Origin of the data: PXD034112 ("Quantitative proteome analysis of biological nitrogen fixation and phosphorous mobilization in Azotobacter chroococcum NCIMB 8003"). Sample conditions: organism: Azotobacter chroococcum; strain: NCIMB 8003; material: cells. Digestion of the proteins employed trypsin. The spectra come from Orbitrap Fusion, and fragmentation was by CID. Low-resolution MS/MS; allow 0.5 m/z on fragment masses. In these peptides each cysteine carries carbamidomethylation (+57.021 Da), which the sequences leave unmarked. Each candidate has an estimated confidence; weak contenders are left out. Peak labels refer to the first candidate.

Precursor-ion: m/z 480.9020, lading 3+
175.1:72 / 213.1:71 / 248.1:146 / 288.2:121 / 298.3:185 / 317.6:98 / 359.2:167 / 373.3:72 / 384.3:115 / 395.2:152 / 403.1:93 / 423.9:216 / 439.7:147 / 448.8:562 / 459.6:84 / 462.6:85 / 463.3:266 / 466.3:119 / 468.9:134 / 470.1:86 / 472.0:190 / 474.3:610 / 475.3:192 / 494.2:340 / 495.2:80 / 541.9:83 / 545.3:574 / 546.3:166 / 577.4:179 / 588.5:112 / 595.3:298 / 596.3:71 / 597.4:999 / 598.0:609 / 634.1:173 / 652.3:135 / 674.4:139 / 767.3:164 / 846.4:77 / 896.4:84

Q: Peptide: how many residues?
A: Its length is 14 residues.

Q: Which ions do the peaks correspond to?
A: [(175.1, "y1"), (288.2, "y2"), (359.2, "y3"), (474.3, "y4"), (545.3, "y5"), (674.4, "y6"), (846.4, "y8"), (423.9, "y8++"), (588.5, "y11++"), (494.2, "b5"), (595.3, "b6"), (298.3, "b6++"), (767.3, "b8"), (384.3, "b8++"), (896.4, "b9"), (448.8, "b9++"), (541.9, "b11++"), (577.4, "b12++"), (634.1, "b13++"), (439.7, "b9-H2O++"), (466.3, "a5"), (248.1, "b3-H2O or b5++"), (395.2, "b4 or y7++"), (652.3, "b7 or y13++"), (475.3, "y4 iso1"), (495.2, "b5 iso1"), (546.3, "y5 iso1"), (596.3, "b6 iso1")]

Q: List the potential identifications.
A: HGAEVTGDEADALR - 0.99

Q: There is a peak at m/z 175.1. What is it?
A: The ion at m/z 175.1 is y1, corresponding to the last residue (R), charge 1+.

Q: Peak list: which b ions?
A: b5, b6, b8, b9, b11, b12 and b13.

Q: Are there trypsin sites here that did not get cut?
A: Zero.